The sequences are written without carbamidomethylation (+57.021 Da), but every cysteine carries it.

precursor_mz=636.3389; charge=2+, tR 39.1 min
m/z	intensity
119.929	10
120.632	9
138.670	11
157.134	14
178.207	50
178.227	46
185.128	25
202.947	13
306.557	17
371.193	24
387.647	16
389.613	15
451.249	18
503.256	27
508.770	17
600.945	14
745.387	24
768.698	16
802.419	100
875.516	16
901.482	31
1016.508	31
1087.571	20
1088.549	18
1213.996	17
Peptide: LAADVGK[GG]AGAER, 0.99
Theoretical neutral mass: 1270.6630 Da
Intensity explained: 52%
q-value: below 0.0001
Protein's organism: Homo sapiens
Observed mass: 1270.663 Da
Stretches of unproven order: L1-A2, A8-R12
Ion assignments: a2 157.134, b2 185.128, b4 371.193, y8++ 451.249, y5 503.256, y6 745.387, y7 802.419, y8 901.482, y9 1016.508, y10 1087.571

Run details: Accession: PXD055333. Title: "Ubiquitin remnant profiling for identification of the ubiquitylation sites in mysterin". Sample from Homo sapiens. Experimental condition: strain: HEK293T; material: cells; genotype: mysterin RING finger and ATPase mutant (H4014N/K2426A/K2775A) overexpression; extract: K-ε-GG ubiquitin remnant peptide enrichment. The protein sample was treated with trypsin for digestion. Recorded with HCD fragmentation (instrument: Orbitrap Fusion Lumos).